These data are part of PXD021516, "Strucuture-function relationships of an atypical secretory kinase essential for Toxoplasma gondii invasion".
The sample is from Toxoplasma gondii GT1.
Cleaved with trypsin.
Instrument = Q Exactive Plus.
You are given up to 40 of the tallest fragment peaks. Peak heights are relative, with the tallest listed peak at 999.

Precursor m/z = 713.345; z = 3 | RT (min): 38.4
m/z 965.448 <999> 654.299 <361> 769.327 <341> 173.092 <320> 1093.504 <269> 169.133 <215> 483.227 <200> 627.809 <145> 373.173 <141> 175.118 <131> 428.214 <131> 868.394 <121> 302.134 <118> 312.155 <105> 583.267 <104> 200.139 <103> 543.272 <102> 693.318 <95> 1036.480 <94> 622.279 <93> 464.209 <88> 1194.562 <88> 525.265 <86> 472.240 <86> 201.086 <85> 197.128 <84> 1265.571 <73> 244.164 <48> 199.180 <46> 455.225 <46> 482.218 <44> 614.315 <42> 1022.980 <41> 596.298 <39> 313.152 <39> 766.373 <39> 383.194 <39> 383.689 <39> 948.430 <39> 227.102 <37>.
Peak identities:
175.118	y1 +R
482.218	y3 +FC[Carbamidomethyl]
583.267	y4 +T
654.299	y5 +A
769.327	y6 +D
868.394	y7 +V
965.448	y8 +P
483.227	y8++
1036.480	y9 +A
1093.504	y10 +G
1194.562	y11 +T
173.092	b2 +TA
302.134	b3 +E
373.173	b4 +A
472.240	b5 +V
543.272	b6 +A
614.315	b7 +A
464.209	y3-H2O
948.430	y8-NH3
525.265	b6-H2O
596.298	b7-H2O
169.133	int PV-CO
197.128	int PV
201.086	int AE
312.155	int PVD
383.194	int APVD
Best match: TAEAVAASTAATGAPVDATFC[Carbamidomethyl]R (99%)
Formula: C89H144N26O33S | Share of listed intensity explained: 82% | Cleavages seen: 16 of 21 | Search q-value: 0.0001 | From protein: dTMP kinase (TGGT1_306970, A0A125YT90) | Location: 146-167 | Observed mass: 2137.013 Da